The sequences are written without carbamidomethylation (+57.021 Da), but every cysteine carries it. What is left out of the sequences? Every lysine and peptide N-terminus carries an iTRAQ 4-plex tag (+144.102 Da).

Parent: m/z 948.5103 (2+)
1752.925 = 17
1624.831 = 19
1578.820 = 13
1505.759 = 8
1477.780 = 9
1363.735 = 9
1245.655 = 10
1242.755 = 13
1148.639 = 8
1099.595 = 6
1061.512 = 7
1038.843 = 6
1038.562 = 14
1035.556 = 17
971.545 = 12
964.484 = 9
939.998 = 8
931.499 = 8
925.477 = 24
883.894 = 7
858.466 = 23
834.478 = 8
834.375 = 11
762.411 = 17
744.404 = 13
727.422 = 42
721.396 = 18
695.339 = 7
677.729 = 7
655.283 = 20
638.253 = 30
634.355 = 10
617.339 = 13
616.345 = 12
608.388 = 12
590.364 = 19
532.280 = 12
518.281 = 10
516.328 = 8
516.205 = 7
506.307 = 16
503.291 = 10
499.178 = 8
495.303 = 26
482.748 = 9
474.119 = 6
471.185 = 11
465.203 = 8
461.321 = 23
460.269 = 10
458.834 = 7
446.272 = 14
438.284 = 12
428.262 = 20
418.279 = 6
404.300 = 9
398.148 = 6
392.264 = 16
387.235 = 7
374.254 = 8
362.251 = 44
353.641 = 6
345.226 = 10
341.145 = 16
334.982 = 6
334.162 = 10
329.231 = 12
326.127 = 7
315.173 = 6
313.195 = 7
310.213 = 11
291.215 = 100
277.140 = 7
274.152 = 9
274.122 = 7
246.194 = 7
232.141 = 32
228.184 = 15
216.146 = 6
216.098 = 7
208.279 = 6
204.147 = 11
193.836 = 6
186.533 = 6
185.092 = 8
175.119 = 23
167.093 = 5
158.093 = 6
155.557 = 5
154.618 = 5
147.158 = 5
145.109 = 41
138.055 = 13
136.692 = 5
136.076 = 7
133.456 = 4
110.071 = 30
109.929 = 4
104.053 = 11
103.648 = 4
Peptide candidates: {"SLTTSQYLMHEVAK": 0.99}
Chemical formula: C78[13C]6H138N20[15N]2O25S
Calculated monoisotopic mass: 1895.0066 Da
Matched intensity: 44%
Bonds covered: 12 of 13
Organism: Mus musculus
Observed mass: 1895.006 Da
Fragment assignments:
104.05 → immonium M
110.07 → immonium H
136.08 → immonium Y
145.11 → cleaved tag
204.15 → a1
232.14 → b1
291.22 → y1
345.23 → b2
362.25 → y2
398.15 → int(MHE)
418.28 → a3
428.26 → b3-H2O
446.27 → b3
461.32 → y3
590.36 → y4
616.35 → b5-H2O
634.36 → b5
727.42 → y5
744.40 → b6-H2O
762.41 → b6
858.47 → y6
925.48 → b7
940.00 → precursor-NH3++
971.55 → y7
1038.56 → b8
1245.66 → y9-NH3

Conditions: The sample was taken from Mus musculus. Sample details: material: sperm; itraq mix: Cmtm4 knockout and wild type. Digestion of the proteins employed trypsin. Instrument used: Q Exactive.